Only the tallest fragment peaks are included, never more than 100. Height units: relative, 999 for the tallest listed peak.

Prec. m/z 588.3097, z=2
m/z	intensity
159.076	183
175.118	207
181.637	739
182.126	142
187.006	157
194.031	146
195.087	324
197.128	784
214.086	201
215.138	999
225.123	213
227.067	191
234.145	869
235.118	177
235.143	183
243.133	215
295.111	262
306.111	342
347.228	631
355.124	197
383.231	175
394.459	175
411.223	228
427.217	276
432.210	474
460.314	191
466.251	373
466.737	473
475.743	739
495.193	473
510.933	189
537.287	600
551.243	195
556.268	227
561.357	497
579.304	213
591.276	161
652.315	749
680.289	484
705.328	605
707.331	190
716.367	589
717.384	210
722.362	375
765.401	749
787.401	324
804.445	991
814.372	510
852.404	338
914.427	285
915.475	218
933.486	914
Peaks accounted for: 215.138: a2; 804.445: y7; 933.486: y8; 234.145: y2; 347.228: y3; 561.357: y5; 915.475: y8-H2O; 243.133: b2; 225.123: b2-H2O; 579.304: prec-H2O 2+; 460.314: y4
Top hit: ELEDQTIISK
Certainty: very strong, 99%
Modifications: none
Molecular formula: C50H86N12O20
Mass error: -2.8 ppm
Protein match: Plasma membrane-associated coenzyme Q6 reductase PGA3 (PGA3, Q12746)
Position in protein: 76-85
Measured neutral mass: 1174.605 Da
Termini: one end was not made by the enzyme

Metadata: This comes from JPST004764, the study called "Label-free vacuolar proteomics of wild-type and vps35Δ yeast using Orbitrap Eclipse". Sample organism: Saccharomyces cerevisiae. Conditions of this sample: strain: BY4741; material: isolated vacuoles; genotype: wild type; time: stationary phase. Peptides were produced with trypsin as the protease. Data were collected with HCD fragmentation on Orbitrap Eclipse.